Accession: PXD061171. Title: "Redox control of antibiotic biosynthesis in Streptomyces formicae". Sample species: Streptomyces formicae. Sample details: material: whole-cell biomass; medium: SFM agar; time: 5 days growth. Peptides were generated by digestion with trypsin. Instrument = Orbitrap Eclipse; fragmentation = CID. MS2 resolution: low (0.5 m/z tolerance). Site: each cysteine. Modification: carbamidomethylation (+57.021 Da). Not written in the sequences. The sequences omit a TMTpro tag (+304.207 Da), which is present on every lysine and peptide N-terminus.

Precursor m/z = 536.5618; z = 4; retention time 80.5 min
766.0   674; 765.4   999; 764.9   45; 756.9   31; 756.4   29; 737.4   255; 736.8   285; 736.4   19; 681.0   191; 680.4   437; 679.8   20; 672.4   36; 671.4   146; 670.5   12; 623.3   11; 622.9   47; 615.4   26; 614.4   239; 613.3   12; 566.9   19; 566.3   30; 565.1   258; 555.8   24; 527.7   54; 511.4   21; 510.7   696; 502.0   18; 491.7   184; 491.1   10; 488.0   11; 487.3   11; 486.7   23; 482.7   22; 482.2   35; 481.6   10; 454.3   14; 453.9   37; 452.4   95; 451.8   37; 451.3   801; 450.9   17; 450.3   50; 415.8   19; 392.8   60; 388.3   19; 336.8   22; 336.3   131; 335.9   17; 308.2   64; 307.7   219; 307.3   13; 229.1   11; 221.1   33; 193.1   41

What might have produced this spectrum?
#1 VDRDEVLLDIGYK (0.99)

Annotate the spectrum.
b11^2+ 765.4, y1 451.3, b9^2+ 680.4, b10^2+ 736.8, y2 614.4, y2^2+ 307.7, y3 671.4, y3^2+ 336.3, y4^2+ 392.8, y5^2+ 450.3, b8^2+ 622.9, y3 isotope 672.4, y2 isotope 615.4

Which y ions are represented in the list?
y1, y2, y3, y4 and y5.